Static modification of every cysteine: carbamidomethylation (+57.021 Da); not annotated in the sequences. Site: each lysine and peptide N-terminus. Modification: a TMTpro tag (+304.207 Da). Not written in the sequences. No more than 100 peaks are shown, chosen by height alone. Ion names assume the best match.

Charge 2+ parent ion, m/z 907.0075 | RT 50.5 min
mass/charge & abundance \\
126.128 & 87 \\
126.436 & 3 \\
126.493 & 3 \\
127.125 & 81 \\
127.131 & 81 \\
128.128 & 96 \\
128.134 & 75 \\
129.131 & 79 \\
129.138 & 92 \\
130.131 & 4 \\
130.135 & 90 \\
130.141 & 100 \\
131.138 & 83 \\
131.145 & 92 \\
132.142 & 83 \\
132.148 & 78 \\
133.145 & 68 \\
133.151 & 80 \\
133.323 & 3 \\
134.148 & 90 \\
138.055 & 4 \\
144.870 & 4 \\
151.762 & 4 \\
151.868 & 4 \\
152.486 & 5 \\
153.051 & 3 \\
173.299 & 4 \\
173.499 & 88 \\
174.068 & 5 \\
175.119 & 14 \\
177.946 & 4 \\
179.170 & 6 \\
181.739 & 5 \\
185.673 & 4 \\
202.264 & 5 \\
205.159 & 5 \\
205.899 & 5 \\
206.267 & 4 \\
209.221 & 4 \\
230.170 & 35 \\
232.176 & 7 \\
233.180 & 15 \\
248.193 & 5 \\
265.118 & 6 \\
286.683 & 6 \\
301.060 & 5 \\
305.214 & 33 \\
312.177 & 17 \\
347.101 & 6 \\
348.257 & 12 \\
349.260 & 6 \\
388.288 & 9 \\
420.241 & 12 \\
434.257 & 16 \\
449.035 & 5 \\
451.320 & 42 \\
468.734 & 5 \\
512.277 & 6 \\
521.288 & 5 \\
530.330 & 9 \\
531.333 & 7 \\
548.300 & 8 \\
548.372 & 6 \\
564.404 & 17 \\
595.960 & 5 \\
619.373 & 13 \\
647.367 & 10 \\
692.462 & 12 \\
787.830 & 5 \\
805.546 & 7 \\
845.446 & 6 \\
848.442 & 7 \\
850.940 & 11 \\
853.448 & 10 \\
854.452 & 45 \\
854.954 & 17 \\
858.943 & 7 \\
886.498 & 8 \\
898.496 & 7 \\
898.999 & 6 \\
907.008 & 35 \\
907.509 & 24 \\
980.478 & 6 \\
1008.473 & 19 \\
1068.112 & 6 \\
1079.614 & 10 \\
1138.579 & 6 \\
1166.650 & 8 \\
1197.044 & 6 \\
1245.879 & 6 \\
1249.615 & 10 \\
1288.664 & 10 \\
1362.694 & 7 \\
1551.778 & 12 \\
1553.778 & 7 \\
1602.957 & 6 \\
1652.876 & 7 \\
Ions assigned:
126.128 tag reporter
127.125 tag reporter
127.131 tag reporter
128.128 tag reporter
128.134 tag reporter
129.131 tag reporter
129.138 tag reporter
130.131 tag reporter
130.135 tag reporter
130.141 tag reporter
131.138 tag reporter
131.145 tag reporter
132.142 tag reporter
132.148 tag reporter
133.145 tag reporter
133.151 tag reporter
134.148 tag reporter
305.214 tag ion
434.257 b1
451.320 y1
548.300 b2
564.404 y2
619.373 a3
647.367 b3
692.462 y3
805.546 y4
848.442 b5
898.496 precursor-NH3^2
898.999 precursor-NH3^2 isotope
907.008 precursor^2
907.509 precursor^2 isotope
980.478 a6
1008.473 b6
1079.614 y6
1166.650 y7
1249.615 b8
1362.694 b9
Match: ENVSNCIQLK (0.99)
Theoretical neutral mass: 1812.0061 Da
Precursor error: -3.1 ppm
Cleavages seen: 9 of 9
Protein match: Malignant T-cell-amplified sequence 1 (Mcts1, Q4G009)
Protein's organism: Rattus norvegicus

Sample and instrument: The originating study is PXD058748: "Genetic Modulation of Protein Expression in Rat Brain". The specimen is from Rattus norvegicus. Sample conditions: material: whole brain. The protease here was trypsin. Which instrument and fragmentation? Orbitrap Fusion and HCD.